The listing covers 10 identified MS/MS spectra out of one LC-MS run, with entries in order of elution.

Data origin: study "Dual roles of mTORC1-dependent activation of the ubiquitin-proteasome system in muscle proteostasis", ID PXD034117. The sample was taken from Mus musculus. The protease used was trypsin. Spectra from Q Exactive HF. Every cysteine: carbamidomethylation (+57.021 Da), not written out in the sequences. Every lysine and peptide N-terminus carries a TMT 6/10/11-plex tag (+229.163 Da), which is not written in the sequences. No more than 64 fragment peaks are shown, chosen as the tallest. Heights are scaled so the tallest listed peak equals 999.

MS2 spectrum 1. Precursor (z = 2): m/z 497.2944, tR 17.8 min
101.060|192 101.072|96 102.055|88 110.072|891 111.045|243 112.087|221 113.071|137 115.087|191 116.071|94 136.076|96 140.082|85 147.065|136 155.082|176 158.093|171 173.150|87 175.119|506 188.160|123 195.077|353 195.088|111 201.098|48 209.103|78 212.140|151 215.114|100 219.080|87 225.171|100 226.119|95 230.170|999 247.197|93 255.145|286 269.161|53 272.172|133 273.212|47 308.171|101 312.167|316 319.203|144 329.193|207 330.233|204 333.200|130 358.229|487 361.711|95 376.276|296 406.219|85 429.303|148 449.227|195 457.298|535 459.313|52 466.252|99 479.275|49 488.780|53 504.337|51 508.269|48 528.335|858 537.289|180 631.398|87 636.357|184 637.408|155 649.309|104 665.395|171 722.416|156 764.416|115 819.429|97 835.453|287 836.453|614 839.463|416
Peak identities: {"y1 +R": 175.12, "y2 +P": 272.17, "y3 +G": 329.19, "y4 +H": 466.25, "y5 +A": 537.29, "y6 +V": 636.36, "b1 +Q": 358.23, "b2 +V": 457.30, "b3 +A": 528.34, "b4 +H": 665.40, "b4++": 333.20, "b5 +G": 722.42, "b5++": 361.71, "y1-NH3": 158.09, "y2-NH3": 255.15, "y3-NH3": 312.17, "y4-NH3": 449.23, "a1": 330.23, "a2": 429.30, "p-NH3++": 488.78, "internal GP": 155.08, "internal HG": 195.09, "internal AH": 209.10, "internal VAH": 308.17, "Q immonium": 101.07, "H immonium": 110.07, "R-NH3 immonium": 112.09, "tag ion": 230.17}
Likeliest peptide: QVAHGPR (99%)
Chemical formula: C40[13C]4H73N14[15N]O11
Explained intensity: 60%
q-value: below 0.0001
Order taken from the database: none

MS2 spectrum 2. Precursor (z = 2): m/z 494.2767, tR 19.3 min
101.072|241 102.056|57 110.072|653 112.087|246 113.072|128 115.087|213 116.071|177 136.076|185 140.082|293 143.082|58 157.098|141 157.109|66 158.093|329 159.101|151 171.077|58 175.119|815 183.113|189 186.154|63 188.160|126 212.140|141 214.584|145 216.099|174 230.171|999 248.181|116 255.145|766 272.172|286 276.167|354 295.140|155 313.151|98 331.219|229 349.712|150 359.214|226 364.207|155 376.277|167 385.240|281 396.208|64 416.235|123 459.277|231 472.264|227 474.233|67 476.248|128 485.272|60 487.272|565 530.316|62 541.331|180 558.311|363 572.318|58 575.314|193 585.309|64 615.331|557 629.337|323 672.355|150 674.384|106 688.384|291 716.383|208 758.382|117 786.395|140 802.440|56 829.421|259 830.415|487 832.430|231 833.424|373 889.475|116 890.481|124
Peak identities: {"y1 +R": 175.12, "y2 +P": 272.17, "y6": 572.32, "y7 +G": 629.34, "b1 +E": 359.21, "b2 +G": 416.24, "b3 +A": 487.27, "b4 +A": 558.31, "b5 +G": 615.33, "b6 +T": 716.38, "y1-H2O": 157.11, "y1-NH3": 158.09, "y2-NH3": 255.15, "a1": 331.22, "a3": 459.28, "a4": 530.32, "a6": 688.38, "p-H2O++": 485.27, "E immonium": 102.06, "R-NH3 immonium": 112.09, "tag ion": 230.17}
Likeliest peptide: EGAAGTPR (99%)
Chemical formula: C38[13C]4H71N12[15N]O14
Explained intensity: 47%
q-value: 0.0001
Order taken from the database: none

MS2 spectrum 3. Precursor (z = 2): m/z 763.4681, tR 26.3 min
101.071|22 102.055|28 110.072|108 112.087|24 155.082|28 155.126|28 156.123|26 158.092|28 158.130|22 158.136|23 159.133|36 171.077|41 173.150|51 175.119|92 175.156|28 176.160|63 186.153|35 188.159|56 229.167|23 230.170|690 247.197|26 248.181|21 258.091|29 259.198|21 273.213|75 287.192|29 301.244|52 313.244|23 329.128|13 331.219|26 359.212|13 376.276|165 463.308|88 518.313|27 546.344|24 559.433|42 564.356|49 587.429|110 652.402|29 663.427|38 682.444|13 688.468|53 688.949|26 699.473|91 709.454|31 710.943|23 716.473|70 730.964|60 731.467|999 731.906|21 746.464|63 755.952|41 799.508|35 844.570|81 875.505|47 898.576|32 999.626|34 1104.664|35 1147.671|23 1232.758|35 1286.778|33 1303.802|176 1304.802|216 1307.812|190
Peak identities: {"y1 +K": 376.28, "y2 +S": 463.31, "y3 +T": 564.36, "y4 +V": 663.43, "b1 +K": 587.43, "b2 +E": 716.47, "y3-H2O": 546.34, "y5-CH4SO": 746.46, "y6-CH4SO": 875.51, "b3-CH4SO": 799.51, "b4-CH4SO": 898.58, "b5-CH4SO": 999.63, "a1": 559.43, "p-CH4SO++": 731.47, "E immonium": 102.06, "tag ion": 230.17}
Likeliest peptide: KEM(+15.99)VTSK (90%)
Chemical formula: C58[13C]12H123N12[15N]3O19S
Explained intensity: 53%
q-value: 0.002
Order taken from the database: none

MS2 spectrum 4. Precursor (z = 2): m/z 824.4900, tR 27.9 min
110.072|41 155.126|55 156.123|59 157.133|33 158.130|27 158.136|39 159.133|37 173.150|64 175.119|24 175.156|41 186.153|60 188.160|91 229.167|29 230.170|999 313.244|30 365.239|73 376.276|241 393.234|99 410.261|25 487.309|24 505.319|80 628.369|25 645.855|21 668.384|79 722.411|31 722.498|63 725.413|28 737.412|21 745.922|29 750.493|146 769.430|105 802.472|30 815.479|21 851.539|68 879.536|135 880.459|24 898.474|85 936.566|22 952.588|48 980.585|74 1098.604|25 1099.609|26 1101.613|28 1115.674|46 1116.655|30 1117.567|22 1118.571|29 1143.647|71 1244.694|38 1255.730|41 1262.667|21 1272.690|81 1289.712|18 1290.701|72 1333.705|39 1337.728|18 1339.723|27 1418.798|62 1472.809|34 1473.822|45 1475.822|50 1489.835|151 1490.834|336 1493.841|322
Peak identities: {"y1 +K": 376.28, "y2 +E": 505.32, "y3 +Y": 668.38, "y4 +T": 769.43, "y5 +E": 898.47, "y6 +K": 1255.73, "y6++": 628.37, "b1 +Y": 393.23, "b2 +K": 750.49, "b3 +E": 879.54, "b4 +T": 980.59, "b5 +Y": 1143.65, "b6 +E": 1272.69, "y2-H2O": 487.31, "y5-H2O": 880.46, "a1": 365.24, "a2": 722.50, "a3": 851.54, "a4": 952.59, "a6": 1244.69, "p-H2O++": 815.48, "tag ion": 230.17}
Likeliest peptide: YKETYEK (90%)
Chemical formula: C68[13C]12H125N12[15N]3O21
Explained intensity: 54%
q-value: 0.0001
Order taken from the database: none

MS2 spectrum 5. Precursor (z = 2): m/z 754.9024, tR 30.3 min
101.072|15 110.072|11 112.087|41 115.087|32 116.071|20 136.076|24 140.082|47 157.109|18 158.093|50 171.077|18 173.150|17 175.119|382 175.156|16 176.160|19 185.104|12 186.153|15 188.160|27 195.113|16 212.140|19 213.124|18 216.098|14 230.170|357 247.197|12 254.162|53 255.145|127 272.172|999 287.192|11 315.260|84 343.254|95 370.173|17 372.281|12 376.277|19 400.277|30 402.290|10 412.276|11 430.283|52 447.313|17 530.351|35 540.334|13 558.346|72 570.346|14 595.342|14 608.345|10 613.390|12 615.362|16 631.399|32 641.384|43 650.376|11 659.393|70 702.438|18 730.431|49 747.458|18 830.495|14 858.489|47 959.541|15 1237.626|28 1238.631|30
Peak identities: {"y1 +R": 175.12, "y2 +P": 272.17, "b1 +I": 343.25, "b2 +S": 430.28, "b3 +Q": 558.35, "b4 +T": 659.39, "b5 +A": 730.43, "b6 +Q": 858.49, "b7 +T": 959.54, "b9 +YD": 1237.63, "y1-H2O": 157.11, "y1-NH3": 158.09, "y2-H2O": 254.16, "y2-NH3": 255.15, "y3-NH3": 370.17, "b2-H2O": 412.28, "b3-H2O": 540.33, "b4-H2O": 641.38, "a1": 315.26, "a2": 402.29, "a3": 530.35, "a4": 631.40, "a5": 702.44, "a6": 830.50, "internal SQ": 216.10, "Q immonium": 101.07, "R-NH3 immonium": 112.09, "Y immonium": 136.08, "tag ion": 230.17, "b9 13C": 1238.63}
Likeliest peptide: ISQTAQTYDPR (99%)
Chemical formula: C62[13C]4H106N17[15N]O22
Explained intensity: 85%
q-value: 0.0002
Order taken from the database: Y8-D9

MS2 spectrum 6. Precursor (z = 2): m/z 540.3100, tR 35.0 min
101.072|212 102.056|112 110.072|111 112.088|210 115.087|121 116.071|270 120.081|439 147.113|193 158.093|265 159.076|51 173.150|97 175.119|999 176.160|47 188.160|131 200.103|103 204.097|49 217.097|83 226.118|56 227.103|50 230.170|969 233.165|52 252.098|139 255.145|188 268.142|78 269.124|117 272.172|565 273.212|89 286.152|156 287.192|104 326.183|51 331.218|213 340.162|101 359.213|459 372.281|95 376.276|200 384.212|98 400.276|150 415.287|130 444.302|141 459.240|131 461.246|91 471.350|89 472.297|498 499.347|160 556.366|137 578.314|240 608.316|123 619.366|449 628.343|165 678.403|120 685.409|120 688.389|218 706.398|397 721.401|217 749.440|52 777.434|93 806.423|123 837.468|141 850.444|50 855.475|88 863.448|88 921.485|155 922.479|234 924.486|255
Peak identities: {"y1 +R": 175.12, "y4 +SAQ": 461.25, "y5 +F": 608.32, "y6 +I": 721.40, "b1 +E": 359.21, "b2 +I": 472.30, "b3 +F": 619.37, "b4 +S": 706.40, "b5 +A": 777.43, "y1-NH3": 158.09, "y2-NH3": 286.15, "b4-H2O": 688.39, "a1": 331.22, "a2": 444.30, "a4": 678.40, "a5": 749.44, "Q immonium": 101.07, "E immonium": 102.06, "R-NH3 immonium": 112.09, "F immonium": 120.08, "tag ion": 230.17}
Likeliest peptide: EIFSAQR (99%)
Chemical formula: C45[13C]4H79N12[15N]O14
Explained intensity: 53%
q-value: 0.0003
Order taken from the database: none

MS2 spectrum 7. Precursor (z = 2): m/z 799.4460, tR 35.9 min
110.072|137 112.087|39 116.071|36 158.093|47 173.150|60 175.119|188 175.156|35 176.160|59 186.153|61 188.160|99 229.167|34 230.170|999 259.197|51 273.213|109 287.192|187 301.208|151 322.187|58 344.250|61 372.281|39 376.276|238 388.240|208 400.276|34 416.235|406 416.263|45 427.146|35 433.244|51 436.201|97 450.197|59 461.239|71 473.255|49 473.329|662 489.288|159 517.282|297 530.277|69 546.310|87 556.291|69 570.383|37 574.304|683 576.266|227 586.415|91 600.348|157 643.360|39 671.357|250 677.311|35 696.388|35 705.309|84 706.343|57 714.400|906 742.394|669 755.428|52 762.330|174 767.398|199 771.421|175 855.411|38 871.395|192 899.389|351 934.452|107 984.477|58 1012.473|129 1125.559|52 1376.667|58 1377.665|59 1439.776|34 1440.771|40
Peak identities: {"y1 +K": 376.28, "y2 +P": 473.33, "y3 +I": 586.42, "b1 +A": 301.21, "b2 +C": 461.24, "b3 +D": 576.27, "b4 +E": 705.31, "b5 +G": 762.33, "b6 +H": 899.39, "b6++": 450.20, "b7 +I": 1012.47, "b8 +I": 1125.56, "a1": 273.21, "a2": 433.24, "a4": 677.31, "a6": 871.40, "a7": 984.48, "H immonium": 110.07, "tag ion": 230.17}
Likeliest peptide: ACDEGHIIPK (99%)
Chemical formula: C64[13C]8H118N16[15N]2O20S
Explained intensity: 38%
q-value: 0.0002
Order taken from the database: none

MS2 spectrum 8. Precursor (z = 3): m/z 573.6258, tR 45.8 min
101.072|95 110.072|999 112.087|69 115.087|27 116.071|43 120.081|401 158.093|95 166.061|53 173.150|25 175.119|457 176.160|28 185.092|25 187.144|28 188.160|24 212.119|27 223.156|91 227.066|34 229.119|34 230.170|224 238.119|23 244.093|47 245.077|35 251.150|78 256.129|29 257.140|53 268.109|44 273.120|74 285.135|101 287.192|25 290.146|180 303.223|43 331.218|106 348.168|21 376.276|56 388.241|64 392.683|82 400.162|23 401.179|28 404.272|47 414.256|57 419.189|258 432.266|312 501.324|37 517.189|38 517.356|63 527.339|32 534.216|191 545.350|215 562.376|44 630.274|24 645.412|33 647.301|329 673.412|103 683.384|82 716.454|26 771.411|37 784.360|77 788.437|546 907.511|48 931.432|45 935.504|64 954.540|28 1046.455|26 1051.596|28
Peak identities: {"y1 +R": 175.12, "y2 +D": 290.15, "y3 +E": 419.19, "y4 +D": 534.22, "y5 +L": 647.30, "y6 +H": 784.36, "y6++": 392.68, "y7 +F": 931.43, "y8 +D": 1046.46, "b1 +T": 331.22, "b2 +T": 432.27, "b3 +L": 545.35, "b4 +Q": 673.41, "b5 +D": 788.44, "b6 +F": 935.50, "y1-NH3": 158.09, "y2-NH3": 273.12, "y3-H2O": 401.18, "y4-NH3": 517.19, "y5-NH3": 630.27, "b2-H2O": 414.26, "b3-H2O": 527.34, "b5-NH3": 771.41, "a1": 303.22, "a2": 404.27, "a3": 517.36, "a4": 645.41, "a6": 907.51, "internal HL-CO": 223.16, "internal DE-H2O": 227.07, "internal LD": 229.12, "internal QD": 244.09, "internal DE": 245.08, "internal HL": 251.15, "internal FH-CO": 257.14, "internal FH": 285.14, "internal DFH": 400.16, "Q immonium": 101.07, "H immonium": 110.07, "R-NH3 immonium": 112.09, "F immonium": 120.08, "tag ion": 230.17}
Likeliest peptide: TTLQDFHLDEDR (99%)
Chemical formula: C71[13C]4H116N19[15N]O26
Explained intensity: 88%
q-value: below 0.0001
Order taken from the database: none

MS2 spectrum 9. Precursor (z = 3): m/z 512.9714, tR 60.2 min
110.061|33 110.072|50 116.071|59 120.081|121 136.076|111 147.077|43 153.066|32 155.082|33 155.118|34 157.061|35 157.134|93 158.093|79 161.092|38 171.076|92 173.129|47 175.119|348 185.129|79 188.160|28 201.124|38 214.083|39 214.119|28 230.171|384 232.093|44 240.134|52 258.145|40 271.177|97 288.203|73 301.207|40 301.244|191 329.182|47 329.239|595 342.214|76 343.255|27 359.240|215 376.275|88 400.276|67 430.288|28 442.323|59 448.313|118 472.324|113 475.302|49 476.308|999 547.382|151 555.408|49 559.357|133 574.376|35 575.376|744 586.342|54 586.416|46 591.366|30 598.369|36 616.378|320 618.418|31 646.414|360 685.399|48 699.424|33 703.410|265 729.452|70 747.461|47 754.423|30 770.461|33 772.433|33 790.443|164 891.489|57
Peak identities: {"y1 +R": 175.12, "y2 +I": 288.20, "y3 +A": 359.24, "y4 +I": 472.32, "y5 +S": 559.36, "y6 +G": 616.38, "y7 +S": 703.41, "y8 +S": 790.44, "y9 +T": 891.49, "b1 +V": 329.24, "b2 +F": 476.31, "b3 +V": 575.38, "b4 +A": 646.41, "b5 +T": 747.46, "y1-NH3": 158.09, "y2-NH3": 271.18, "y3-NH3": 342.21, "y6-H2O": 598.37, "y7-H2O": 685.40, "y8-H2O": 772.43, "b5-H2O": 729.45, "a1": 301.24, "a2": 448.31, "a3": 547.38, "a4": 618.42, "internal IA-CO": 157.13, "internal SI-CO": 173.13, "internal IA": 185.13, "internal SI": 201.12, "internal SSG-H2O": 214.08, "internal SSG": 232.09, "internal GSI-H2O": 240.13, "internal GSI": 258.15, "internal GSIA": 329.18, "F immonium": 120.08, "tag ion": 230.17}
Likeliest peptide: VFVATSSGSIAIR (99%)
Chemical formula: C66[13C]4H118N17[15N]O20
Explained intensity: 83%
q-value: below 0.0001
Order taken from the database: none

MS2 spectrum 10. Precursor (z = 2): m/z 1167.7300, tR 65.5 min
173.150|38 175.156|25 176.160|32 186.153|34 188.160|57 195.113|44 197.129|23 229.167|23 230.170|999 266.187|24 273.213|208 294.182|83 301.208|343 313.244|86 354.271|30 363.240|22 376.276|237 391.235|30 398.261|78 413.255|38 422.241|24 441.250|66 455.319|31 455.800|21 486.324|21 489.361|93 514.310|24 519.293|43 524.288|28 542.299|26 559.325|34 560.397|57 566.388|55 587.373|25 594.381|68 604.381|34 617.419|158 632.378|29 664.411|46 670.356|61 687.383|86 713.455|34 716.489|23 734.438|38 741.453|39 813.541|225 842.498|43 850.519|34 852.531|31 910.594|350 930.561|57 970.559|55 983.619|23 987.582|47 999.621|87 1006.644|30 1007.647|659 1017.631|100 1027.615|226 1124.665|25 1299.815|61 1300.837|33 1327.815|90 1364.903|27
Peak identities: {"y1 +K": 376.28, "y2 +L": 489.36, "y3 +A": 560.40, "y4 +G": 617.42, "y5 +V": 716.49, "y6 +P": 813.54, "y7 +P": 910.59, "y8 +P": 1007.65, "y9 +K": 1364.90, "y15++": 1017.63, "b1 +A": 301.21, "b2 +P": 398.26, "b4 +PV": 594.38, "b5 +F": 741.45, "b6 +T": 842.50, "b7 +Q": 970.56, "b8 +K": 1327.82, "b8++": 664.41, "b12-H2O++": 850.52, "a1": 273.21, "a4": 566.39, "a5": 713.46, "a8": 1299.82, "internal PP": 195.11, "internal PV": 197.13, "internal PPV": 294.18, "internal PPPV": 391.24, "internal PPVGA": 422.24, "internal PPVF": 441.25, "internal KP": 455.32, "internal QK": 486.32, "internal PPPVGA": 519.29, "internal PPVFT": 542.30, "internal TQK": 587.37, "internal PPVFTQ": 670.36, "internal FTQK": 734.44, "internal PVFTQK": 930.56, "tag ion": 230.17}
Likeliest peptide: APPVFTQKPPPVGALK (99%)
Chemical formula: C103[13C]12H187N22[15N]3O25
Explained intensity: 80%
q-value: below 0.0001
Order taken from the database: P3-V4